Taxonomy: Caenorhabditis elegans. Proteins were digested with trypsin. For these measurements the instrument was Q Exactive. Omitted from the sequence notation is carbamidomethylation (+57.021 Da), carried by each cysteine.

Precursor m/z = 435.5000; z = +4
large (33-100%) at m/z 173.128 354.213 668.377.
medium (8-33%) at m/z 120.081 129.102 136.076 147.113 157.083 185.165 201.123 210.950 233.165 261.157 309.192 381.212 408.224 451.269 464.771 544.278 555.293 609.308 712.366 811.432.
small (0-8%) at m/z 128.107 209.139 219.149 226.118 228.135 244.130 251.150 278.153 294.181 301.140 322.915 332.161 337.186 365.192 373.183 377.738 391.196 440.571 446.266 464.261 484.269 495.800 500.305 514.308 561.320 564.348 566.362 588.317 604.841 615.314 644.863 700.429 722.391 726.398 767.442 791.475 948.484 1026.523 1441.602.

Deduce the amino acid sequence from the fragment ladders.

Precursor at m/z 435.5000 and 4+, hence neutral mass 1737.971 Da.

y ions read from the C-terminal end; the starting point is water plus a proton (19.018):
y1 147.113: +128.095 = K
y2 294.181: +147.068 = F
y3 381.212: +87.031 = S
y4 544.278: +163.066 = Y
y5 615.314: +71.036 = A
y6 712.366: +97.052 = P
y7 811.432: +99.066 = V
y8 948.484: +137.052 = H
Remainder from the last y ion to MH+: 790.49 = an unresolved gap

Reading from the N-terminal end, the b series starts at a proton (1.007):
b(n) 354.213: +353.206 = an unresolved gap
b(n) 451.269: +97.056 = P
b(n) 564.348: +113.079 = L/I
b(n) 791.475: +227.127 = a gap, perhaps A + R, or L/I + N, or Q + V

Result: [gap 353.206]PL[gap 227.127]HVPAYSFK, incomplete where a mass is shown. Leu and Ile weigh the same, so both are written L.

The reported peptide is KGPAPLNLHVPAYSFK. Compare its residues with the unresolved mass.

353.206 Da is KGPA, whose residues add up to 353.206.
227.127 Da is NL, whose residues add up to 227.127.
Its calculated mass is 1737.957 Da, and the precursor gives 1737.971.

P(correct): 90%
Peak labels: 147.113: y_1 | 294.181: y_2 | 381.212: y_3 | 544.278: y_4 | 615.314: y_5 | 712.366: y_6 | 811.432: y_7 | 948.484: y_8 | 588.317: y_10++ | 644.863: y_11++ | 354.213: b_4 | 451.269: b_5 | 564.348: b_6 | 791.475: b_8 | 464.771: b_9++ | 514.308: b_10++ | 129.102: y_1-H2O | 337.186: b_4-NH3 | 226.118: internal GPA | 332.161: internal PAY | 365.192: internal NLH | 464.261: internal NLHV | 120.081: imm(F) | 136.076: imm(Y)